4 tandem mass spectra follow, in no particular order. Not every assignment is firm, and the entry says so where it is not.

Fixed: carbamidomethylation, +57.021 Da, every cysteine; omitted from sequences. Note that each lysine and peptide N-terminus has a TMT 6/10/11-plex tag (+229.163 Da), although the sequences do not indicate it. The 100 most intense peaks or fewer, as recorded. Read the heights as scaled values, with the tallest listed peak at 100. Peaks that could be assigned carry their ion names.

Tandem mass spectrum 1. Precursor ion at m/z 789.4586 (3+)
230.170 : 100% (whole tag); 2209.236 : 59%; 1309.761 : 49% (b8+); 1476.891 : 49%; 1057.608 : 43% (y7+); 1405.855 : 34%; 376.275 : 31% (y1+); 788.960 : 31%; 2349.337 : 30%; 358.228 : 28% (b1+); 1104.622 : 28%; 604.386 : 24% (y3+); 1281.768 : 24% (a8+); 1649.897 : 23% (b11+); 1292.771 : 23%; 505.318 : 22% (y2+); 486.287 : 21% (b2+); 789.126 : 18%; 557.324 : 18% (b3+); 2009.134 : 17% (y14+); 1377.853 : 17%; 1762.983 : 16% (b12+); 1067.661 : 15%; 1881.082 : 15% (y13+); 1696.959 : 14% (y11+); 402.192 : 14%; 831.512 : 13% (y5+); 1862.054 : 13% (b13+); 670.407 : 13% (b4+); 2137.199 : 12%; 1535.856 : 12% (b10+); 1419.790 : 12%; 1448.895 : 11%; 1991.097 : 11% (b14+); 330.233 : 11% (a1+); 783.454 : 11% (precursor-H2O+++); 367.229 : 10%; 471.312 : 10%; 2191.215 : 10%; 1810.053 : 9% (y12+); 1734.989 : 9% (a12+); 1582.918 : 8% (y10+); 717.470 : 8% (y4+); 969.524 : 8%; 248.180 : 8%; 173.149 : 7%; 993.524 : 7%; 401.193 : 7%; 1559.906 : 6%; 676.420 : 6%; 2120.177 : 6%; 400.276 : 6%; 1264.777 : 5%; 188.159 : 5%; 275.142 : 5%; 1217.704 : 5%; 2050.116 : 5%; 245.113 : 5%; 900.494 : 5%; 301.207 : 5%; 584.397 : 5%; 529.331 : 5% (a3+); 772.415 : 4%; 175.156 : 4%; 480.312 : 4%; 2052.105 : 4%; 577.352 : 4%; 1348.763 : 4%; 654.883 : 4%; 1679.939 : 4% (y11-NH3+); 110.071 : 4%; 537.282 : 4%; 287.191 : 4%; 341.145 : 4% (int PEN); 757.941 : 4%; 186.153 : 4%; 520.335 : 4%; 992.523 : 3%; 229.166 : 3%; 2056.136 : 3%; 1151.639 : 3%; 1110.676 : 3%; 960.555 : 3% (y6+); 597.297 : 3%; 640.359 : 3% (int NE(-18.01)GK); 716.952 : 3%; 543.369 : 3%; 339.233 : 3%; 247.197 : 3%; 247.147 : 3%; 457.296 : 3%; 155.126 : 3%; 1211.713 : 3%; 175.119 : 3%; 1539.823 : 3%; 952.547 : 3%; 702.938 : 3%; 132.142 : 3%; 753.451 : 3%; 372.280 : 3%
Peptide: QQALNE(-18.01)GKPENIVEK (0.85)
PTMs: dehydration on E6
Share of listed intensity explained: 49%

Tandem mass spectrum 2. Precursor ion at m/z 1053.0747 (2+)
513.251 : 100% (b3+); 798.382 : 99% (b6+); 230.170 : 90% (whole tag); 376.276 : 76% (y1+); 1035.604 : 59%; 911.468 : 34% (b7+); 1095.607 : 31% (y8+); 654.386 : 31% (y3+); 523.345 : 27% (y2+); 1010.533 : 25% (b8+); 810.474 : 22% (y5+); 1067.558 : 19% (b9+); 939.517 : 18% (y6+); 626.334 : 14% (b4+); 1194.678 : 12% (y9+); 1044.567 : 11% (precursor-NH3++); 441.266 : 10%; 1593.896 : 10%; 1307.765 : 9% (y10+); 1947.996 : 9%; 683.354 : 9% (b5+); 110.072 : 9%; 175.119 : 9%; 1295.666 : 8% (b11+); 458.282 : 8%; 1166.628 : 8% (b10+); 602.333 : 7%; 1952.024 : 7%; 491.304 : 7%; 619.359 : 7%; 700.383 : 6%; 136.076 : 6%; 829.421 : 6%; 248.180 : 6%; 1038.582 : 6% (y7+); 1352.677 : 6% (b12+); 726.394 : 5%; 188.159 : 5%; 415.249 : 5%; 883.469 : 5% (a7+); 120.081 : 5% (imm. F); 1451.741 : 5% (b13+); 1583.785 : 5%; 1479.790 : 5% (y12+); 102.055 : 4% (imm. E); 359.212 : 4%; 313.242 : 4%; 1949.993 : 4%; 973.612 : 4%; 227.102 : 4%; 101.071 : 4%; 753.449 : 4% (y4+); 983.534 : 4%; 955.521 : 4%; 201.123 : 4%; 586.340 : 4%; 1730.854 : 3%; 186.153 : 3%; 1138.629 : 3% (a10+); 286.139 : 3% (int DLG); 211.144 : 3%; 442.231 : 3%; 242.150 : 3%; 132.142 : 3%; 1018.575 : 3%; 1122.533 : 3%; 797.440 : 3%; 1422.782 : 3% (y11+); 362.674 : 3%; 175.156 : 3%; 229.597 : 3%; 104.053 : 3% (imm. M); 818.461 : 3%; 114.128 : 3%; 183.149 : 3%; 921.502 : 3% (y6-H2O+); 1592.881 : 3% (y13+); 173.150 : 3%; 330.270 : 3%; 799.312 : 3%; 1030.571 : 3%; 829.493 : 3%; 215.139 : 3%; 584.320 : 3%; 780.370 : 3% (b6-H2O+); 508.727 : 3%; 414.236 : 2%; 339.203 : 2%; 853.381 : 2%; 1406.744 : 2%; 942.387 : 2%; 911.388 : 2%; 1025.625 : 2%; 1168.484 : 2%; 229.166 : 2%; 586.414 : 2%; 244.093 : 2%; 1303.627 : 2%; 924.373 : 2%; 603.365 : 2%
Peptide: N(-17.03)ADLGDIVGVEGVMFK (0.40)

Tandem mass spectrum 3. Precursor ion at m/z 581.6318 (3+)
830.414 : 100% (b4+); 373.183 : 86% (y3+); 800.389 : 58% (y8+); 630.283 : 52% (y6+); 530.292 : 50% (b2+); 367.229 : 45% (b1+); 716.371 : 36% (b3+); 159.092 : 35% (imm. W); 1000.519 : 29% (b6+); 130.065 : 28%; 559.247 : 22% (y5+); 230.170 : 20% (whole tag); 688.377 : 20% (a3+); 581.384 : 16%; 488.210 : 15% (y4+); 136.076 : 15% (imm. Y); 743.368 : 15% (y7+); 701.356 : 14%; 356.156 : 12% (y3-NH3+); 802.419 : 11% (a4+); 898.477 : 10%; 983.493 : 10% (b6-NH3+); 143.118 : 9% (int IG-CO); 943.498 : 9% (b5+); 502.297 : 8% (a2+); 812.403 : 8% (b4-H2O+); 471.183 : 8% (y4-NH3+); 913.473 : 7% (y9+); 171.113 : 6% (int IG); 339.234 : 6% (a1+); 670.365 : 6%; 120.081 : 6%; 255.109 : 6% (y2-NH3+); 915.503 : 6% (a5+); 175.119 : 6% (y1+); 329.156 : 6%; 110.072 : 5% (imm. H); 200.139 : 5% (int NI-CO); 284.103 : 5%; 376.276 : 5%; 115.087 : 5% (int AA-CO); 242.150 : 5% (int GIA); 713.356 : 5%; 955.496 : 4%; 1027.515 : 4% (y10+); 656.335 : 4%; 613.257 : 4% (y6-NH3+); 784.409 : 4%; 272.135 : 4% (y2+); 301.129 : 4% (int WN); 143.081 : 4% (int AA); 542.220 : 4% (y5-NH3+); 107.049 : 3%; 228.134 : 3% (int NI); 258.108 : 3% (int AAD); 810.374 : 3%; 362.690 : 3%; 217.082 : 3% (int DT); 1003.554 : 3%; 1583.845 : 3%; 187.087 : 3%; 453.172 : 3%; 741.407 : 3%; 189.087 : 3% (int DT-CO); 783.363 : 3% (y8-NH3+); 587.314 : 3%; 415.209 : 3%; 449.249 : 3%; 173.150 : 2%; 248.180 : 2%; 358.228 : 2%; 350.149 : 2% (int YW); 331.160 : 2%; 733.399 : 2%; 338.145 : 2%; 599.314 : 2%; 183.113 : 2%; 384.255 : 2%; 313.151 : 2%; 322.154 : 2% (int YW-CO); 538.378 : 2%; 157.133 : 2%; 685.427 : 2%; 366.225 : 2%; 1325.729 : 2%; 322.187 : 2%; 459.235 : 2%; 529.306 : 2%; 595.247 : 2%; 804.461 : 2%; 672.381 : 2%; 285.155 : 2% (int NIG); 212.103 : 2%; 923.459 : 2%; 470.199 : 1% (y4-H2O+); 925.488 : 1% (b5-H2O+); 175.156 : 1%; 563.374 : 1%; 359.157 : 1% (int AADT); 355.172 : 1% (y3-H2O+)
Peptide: HYWNIGIAADTD(-18.01)R (0.90)
PTMs: dehydration on D12
Share of listed intensity explained: 80%

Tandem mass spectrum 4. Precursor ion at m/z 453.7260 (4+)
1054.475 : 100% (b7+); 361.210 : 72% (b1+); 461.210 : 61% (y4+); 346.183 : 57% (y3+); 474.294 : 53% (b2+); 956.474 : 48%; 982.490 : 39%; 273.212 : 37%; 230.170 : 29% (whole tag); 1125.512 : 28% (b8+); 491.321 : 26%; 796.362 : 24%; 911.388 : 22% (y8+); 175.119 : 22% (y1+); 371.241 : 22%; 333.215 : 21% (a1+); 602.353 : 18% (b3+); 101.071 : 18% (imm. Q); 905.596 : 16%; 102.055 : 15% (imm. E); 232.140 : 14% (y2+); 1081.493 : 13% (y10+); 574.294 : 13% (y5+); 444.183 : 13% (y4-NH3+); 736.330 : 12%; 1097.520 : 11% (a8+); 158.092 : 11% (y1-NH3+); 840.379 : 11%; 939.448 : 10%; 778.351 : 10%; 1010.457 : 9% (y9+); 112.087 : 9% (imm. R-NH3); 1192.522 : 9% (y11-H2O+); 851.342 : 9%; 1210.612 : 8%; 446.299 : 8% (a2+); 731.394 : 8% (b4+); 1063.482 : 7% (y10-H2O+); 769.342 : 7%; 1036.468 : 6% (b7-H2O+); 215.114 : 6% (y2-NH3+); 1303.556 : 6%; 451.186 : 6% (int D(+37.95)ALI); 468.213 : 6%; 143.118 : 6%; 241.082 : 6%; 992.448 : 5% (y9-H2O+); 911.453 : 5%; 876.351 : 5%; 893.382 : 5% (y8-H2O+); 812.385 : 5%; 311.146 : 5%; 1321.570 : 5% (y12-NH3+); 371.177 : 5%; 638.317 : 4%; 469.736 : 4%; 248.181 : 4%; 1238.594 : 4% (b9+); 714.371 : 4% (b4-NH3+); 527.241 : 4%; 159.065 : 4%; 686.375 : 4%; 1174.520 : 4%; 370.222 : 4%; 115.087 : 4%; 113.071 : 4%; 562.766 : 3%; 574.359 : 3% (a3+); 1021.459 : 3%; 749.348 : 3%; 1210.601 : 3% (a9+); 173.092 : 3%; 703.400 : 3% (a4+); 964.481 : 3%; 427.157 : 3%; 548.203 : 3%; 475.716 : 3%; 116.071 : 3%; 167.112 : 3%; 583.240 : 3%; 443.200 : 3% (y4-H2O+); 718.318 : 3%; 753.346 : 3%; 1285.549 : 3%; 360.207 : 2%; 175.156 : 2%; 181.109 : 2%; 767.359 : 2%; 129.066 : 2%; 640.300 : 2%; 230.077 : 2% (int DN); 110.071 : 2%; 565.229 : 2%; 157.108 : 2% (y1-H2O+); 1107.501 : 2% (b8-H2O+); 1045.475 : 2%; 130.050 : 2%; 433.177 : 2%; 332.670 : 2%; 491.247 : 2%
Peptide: MLQEAVDALIDNGR, carrying a calcium ion in place of two protons (+37.947 Da) at an undetermined site (0.90)

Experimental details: This one is from Staphylococcus aureus. Two-dimensional thermal proteome profiling (temperature and ticagrelor concentration) was used to find proteins whose stability or abundance changes when Staphylococcus aureus lysate or live cells are exposed to the antiplatelet drug ticagrelor. This was part of a study of drug combinations in Gram-positive bacteria, where ticagrelor synergised with cationic antibiotics. enzyme=trypsin. Note that the instrument was Q Exactive.